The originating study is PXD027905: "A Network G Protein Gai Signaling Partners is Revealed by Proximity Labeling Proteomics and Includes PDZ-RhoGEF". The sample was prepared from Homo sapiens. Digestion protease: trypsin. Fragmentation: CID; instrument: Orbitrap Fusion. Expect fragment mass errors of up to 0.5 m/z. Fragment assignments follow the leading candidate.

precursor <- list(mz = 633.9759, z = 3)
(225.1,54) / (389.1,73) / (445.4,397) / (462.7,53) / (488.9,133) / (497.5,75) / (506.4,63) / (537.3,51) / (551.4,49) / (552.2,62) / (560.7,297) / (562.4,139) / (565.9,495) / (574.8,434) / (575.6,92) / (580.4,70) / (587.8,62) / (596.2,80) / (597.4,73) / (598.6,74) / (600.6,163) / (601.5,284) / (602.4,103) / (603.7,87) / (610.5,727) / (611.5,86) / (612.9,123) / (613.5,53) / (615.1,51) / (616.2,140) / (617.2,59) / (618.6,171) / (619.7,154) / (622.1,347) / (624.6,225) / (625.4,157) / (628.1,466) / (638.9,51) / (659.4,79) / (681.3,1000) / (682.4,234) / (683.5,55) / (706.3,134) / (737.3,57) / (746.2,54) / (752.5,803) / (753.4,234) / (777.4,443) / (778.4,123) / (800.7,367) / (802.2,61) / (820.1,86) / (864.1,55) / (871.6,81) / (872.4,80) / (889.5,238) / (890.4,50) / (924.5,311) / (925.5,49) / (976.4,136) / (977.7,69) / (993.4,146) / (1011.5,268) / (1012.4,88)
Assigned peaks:
537.3  y4
681.3  y6 +GS
752.5  y7 +A
889.5  y8 +H
445.4  y8++
976.4  y9 +S
488.9  y9++
562.4  b4
706.3  b6 +SG
777.4  b7 +A
924.5  b8 +F
1011.5  b9 +S
506.4  b9++
574.8  b10++ +H
610.5  b11++ +A
638.9  b12++ +G
820.1  b15++ +SQF
565.9  b10-H2O++
601.5  b11-H2O++
628.1  parent-H2O+++
753.4  y7 isotope
778.4  b7 isotope
890.4  y8 isotope
925.5  b8 isotope
1012.4  b9 isotope
Top hit: [TMT6plex]-STGSSGAFSHAGSQFSR, probability 0.99
Mods: a TMT 6/10/11-plex tag on the N-terminus | Molecular formula: C77[13C]4H123N24[15N]O28 | Calculated mass: 1898.9074 Da | Precursor mass error: -0.8 ppm | Share of listed intensity explained: 62% | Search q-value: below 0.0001 | Protein match: Myelin regulatory factor (MYRF, Q9Y2G1) | Location: 717-733 | Neutral mass: 1898.906 Da | Order not fixed by the main ion series: S1-S4, S5-G6, Q14-F15, S16-R17